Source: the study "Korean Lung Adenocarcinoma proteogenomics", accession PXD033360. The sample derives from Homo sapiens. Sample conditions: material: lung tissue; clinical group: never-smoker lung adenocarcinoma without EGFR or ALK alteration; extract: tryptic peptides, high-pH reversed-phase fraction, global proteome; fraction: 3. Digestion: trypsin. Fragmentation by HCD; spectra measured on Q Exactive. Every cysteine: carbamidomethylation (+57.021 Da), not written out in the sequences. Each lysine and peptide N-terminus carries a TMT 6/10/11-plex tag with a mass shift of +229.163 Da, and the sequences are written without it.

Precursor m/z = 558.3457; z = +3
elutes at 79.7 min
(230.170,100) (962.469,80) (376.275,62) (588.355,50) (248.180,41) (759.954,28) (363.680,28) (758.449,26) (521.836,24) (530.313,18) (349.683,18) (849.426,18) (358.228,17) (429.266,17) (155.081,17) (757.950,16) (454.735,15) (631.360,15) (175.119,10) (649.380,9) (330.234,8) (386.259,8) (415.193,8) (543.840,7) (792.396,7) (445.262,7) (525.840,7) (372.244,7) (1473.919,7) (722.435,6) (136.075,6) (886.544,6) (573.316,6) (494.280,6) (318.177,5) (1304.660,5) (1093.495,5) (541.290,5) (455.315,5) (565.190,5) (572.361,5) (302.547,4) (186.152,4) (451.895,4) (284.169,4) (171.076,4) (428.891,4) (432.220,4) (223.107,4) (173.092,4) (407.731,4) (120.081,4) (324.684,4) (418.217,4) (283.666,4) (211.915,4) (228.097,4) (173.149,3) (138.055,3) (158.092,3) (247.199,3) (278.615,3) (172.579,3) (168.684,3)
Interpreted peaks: 230.170 is tag ion; 376.275 is y1; 588.355 is y3; 521.836 is y5(2+); 530.313 is b3; 358.228 is b1; 429.266 is b2; 631.360 is b4; 649.380 is b8(2+); 330.234 is a1; 572.361 is y6(2+)
Assignment: QATTPKPDK, near certain, 98%
PTMs: only the fixed ones; Molecular formula: C66[13C]12H132N15[15N]3O21; Error: +1.5 ppm; Matched intensity: 39%; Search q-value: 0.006; Measured neutral mass: 1672.015 Da; Residues the ladder does not order: P5-K6, P7-D8